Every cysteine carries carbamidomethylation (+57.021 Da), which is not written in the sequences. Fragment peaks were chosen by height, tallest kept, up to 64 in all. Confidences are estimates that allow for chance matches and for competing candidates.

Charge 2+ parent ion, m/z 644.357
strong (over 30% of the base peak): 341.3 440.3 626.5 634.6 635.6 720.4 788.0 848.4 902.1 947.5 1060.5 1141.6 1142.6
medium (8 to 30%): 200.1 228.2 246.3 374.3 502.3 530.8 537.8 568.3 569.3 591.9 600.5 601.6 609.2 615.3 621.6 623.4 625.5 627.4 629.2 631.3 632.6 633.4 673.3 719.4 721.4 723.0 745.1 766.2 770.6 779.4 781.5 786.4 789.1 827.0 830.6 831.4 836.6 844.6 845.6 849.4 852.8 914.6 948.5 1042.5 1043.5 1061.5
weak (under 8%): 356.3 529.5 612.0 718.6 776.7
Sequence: NILVQSMQQVK (confidence 99%)
PTMs: none
Formula: C55H98N16O17S
Calculated monoisotopic mass: 1286.7017 Da
Residues the ladder does not order: N1-I2
Fragment matches: a2 = 200.1 | b2 = 228.2 | y2 = 246.3 | b3 = 341.3 | y3-H2O = 356.3 | y3 = 374.3 | b4 = 440.3 | y4 = 502.3 | y9^2+ = 530.8 | b5 = 568.3 | b5 isotope = 569.3 | y5 = 633.4 | p-H2O^2+ = 635.6 | y6 = 720.4 | y6 isotope = 721.4 | b7 = 786.4 | y7 = 848.4 | y7 isotope = 849.4 | b8 = 914.6 | y8 = 947.5 | y8 isotope = 948.5 | b9 = 1042.5 | y9 = 1060.5 | y9 isotope = 1061.5 | b10 = 1141.6 | b10 isotope = 1142.6

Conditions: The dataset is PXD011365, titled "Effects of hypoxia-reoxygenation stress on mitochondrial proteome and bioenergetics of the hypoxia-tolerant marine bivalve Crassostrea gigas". Organism of origin: Magallana gigas. Experimental condition: material: gill mitochondria; extract: phosphoprotein-enriched mitochondrial proteins. Proteolytic enzyme: trypsin. Precursor fragmentation: CID. Fragment tolerance: 0.5 m/z.